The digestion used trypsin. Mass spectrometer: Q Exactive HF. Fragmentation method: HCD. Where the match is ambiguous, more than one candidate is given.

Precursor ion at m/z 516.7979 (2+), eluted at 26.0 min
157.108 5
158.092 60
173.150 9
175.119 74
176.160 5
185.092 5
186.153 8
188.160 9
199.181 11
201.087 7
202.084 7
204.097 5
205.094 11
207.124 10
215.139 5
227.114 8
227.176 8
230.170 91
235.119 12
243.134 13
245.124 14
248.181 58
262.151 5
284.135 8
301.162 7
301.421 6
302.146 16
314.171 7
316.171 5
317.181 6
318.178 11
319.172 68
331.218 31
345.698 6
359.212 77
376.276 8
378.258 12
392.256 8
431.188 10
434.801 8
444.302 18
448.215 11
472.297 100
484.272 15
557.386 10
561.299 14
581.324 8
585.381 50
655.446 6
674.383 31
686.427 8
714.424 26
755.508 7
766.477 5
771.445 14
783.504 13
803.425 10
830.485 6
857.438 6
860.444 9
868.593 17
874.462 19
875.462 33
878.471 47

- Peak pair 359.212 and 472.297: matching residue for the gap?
  Between the peaks lies a gap of 113.085, matching leucine or isoleucine (L/I), for which the residue mass is 113.084.

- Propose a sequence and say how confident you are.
  [+229.1629]-ELIEGSR 99%

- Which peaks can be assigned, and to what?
  157.108 [y(1)-H2O], 158.092 [y(1)-NH3], 175.119 [y(1)], 199.181 [internal-LI-CO], 215.139 [internal-IE-CO], 227.176 [internal-LI], 230.170 [intact tag], 243.134 [internal-IE], 245.124 [y(2)-NH3], 262.151 [y(2)], 301.162 [y(3)-H2O], 302.146 [y(3)-NH3], 319.172 [y(3)], 331.218 [a(1)], 359.212 [b(1)], 431.188 [y(4)-NH3], 444.302 [a(2)], 448.215 [y(4)], 472.297 [b(2)], 557.386 [a(3)], 561.299 [y(5)], 585.381 [b(3)], 674.383 [y(6)], 686.427 [a(4)], 714.424 [b(4)], 771.445 [b(5)]

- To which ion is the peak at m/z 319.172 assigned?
  m/z 319.172 corresponds to y(3), i.e. the last 3 residues (GSR), charge 1+.